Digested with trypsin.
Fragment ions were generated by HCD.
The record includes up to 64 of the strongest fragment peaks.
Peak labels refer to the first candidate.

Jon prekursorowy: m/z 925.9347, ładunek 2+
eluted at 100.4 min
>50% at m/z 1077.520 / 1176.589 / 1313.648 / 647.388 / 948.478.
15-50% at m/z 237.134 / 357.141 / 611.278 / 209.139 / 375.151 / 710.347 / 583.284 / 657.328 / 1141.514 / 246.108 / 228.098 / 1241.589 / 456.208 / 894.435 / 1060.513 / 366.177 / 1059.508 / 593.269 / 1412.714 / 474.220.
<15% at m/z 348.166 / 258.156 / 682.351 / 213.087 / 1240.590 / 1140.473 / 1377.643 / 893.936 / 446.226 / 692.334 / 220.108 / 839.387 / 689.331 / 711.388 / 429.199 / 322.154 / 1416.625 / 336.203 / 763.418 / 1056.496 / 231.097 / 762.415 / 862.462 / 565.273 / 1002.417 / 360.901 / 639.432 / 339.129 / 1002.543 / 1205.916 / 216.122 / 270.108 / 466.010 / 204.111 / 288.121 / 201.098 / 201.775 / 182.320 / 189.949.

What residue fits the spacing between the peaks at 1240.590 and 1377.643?
Gap 137.053: histidine (H), residue mass 137.059.

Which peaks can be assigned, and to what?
[(228.098, "b_3-H2O"), (246.108, "b_3"), (258.156, "y_2-CH4SO"), (270.108, "internal GTE-H2O"), (288.121, "internal GTE"), (322.154, "y_2"), (336.203, "internal VHV"), (348.166, "internal EVH-H2O"), (357.141, "b_4-H2O"), (366.177, "internal EVH"), (375.151, "b_4"), (446.226, "a_5"), (456.208, "b_5-H2O"), (474.220, "b_5"), (583.284, "a_6"), (593.269, "b_6-H2O"), (611.278, "b_6"), (647.388, "y_5-CH4SO"), (657.328, "y_11-CH4SO^2+"), (682.351, "a_7"), (689.331, "y_11^2+"), (692.334, "b_7-H2O"), (710.347, "b_7"), (711.388, "y_5"), (762.415, "y_6-CH4SO"), (839.387, "b_8"), (893.936, "precursor-CH4SO^2+"), (894.435, "precursor-CH4SO^2+ iso1"), (948.478, "y_8-CH4SO"), (1077.520, "y_9-CH4SO"), (1140.473, "b_11"), (1141.514, "y_9"), (1176.589, "y_10-CH4SO"), (1240.590, "y_10"), (1313.648, "y_11-CH4SO"), (1377.643, "y_11"), (1412.714, "y_12-CH4SO"), (1416.625, "b_13")]

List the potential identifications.
SGTEVHVEGEDYLIM(ox)R, probability 0.99

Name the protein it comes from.
Co-chaperonin GroES (groES, Q8KF03), residues 71 to 86.